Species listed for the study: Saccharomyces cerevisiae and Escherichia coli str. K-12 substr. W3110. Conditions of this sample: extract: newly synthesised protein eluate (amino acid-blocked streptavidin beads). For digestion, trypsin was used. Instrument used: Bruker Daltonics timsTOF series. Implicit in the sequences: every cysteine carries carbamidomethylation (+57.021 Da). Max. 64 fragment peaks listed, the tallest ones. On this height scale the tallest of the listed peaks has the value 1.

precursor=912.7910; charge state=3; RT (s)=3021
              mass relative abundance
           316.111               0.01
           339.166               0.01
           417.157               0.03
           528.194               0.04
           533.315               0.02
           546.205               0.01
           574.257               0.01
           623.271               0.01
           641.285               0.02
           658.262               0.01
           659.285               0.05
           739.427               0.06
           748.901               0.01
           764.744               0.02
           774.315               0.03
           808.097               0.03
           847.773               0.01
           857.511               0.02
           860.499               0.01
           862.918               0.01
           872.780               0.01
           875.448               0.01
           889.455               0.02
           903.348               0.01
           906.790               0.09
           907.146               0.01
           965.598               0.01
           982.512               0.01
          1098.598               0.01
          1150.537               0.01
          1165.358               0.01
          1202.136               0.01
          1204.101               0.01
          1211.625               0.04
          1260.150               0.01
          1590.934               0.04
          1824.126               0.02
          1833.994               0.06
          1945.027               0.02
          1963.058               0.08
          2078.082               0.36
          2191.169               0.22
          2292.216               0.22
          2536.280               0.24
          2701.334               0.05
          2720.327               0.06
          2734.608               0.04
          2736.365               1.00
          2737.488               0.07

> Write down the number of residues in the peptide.
Residue count: 24.

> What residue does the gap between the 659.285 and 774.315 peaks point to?
The distance between the peaks is 115.030, which fits the residue mass of aspartate (D), 115.027.

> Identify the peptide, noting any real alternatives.
#1 AEDETLDENELGEILHAIEKNVVR - 99%

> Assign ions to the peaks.
b3 = 316.111, b5-H2O = 528.194, y9++ = 533.315, b5 = 546.205, b6-H2O = 641.285, b6 = 659.285, y13++ = 739.427, b7 = 774.315, y7 = 857.511, y15++ = 860.499, b8 = 903.348, prec-H2O+++ = 906.790, y21-H2O++ = 1202.136, y22-NH3++ = 1260.150, y14 = 1590.934, y16 = 1833.994, y17-H2O = 1945.027, y17 = 1963.058, y18 = 2078.082, y19 = 2191.169, y20 = 2292.216, y22 = 2536.280, prec = 2736.365

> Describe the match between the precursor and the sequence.
theoretical_mz=912.7944; error=-3.7 ppm.